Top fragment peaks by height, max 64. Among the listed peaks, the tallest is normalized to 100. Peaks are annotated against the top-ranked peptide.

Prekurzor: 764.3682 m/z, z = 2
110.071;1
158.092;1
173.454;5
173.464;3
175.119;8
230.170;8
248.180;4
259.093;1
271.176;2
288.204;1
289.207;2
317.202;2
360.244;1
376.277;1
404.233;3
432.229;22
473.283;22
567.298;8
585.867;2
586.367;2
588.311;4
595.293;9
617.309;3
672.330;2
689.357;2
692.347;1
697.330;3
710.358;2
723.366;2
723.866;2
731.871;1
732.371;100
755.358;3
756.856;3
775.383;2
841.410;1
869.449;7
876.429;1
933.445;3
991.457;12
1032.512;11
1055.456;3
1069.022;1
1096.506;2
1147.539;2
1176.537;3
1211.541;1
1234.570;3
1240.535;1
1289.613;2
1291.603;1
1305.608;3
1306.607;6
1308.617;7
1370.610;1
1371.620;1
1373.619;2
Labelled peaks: 175.12 is y1 +R, 288.20 is y2 +L, 473.28 is y4 +GQ, 588.31 is y5 +D, 689.36 is y6 +T, 933.45 is y8 +PM[+15.9949], 1096.51 is y9 +Y, 1211.54 is y10 +D, 317.20 is b1 +[+229.1629]-S, 432.23 is b2 +D, 595.29 is b3 +Y, 692.35 is b4 +P, 1055.46 is b7 +M[+15.9949]TD, 1240.54 is b9 +GQ, 158.09 is y1-NH3, 271.18 is y2-NH3, 672.33 is y6-NH3, 869.45 is y8-CH4SO, 1032.51 is y9-CH4SO, 1147.54 is y10-CH4SO, 775.38 is b5-CH4SO, 876.43 is b6-CH4SO, 991.46 is b7-CH4SO, 1176.54 is b9-CH4SO, 1289.61 is b10-CH4SO, 289.21 is a1, 404.23 is a2, 567.30 is a3, 732.37 is precursor-CH4SO++, 755.36 is precursor-H2O++, 230.17 is tag ion
Ranking: {"[+229.1629]-SDYPM[+15.9949]TDGQLR": "99%"}
Theoretical neutral mass: 1526.7238 Da
Matched intensity: 80%
Bonds covered: 9 of 10
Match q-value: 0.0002
Order not fixed by the main ion series: G8-Q9

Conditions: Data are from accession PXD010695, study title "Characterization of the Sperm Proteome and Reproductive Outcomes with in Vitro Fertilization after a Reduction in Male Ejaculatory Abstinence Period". The material is from Homo sapiens. Proteins were cut into peptides with trypsin. Tandem mass spectra were obtained on Orbitrap Fusion by means of HCD fragmentation.